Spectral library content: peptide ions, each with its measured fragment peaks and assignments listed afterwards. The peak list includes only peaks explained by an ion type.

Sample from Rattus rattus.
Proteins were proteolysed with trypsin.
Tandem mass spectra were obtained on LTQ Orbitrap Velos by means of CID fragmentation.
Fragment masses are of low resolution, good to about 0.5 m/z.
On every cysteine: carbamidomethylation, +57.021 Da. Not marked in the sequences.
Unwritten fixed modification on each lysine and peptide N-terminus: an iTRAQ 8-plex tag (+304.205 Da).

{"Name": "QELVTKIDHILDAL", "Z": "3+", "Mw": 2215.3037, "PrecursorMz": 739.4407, "ions": {"433.24": [43, "b1"], "558.47": [362, "b9+++"], "562.32": [49, "b2"], "596.21": [218, "b10+++"], "633.99": [147, "b11+++"], "672.32": [999, "b12+++"], "675.47": [66, "b3"], "676.59": [20, "b3 13C"], "681.40": [65, "y6"], "682.42": [30, "y6 13C"], "695.92": [369, "b13+++"], "711.18": [168, "b7++"], "768.67": [405, "b8++"], "774.50": [78, "b4"], "796.58": [41, "y7"], "837.27": [243, "b9++"]}}
Estimated confidence: secure, 99%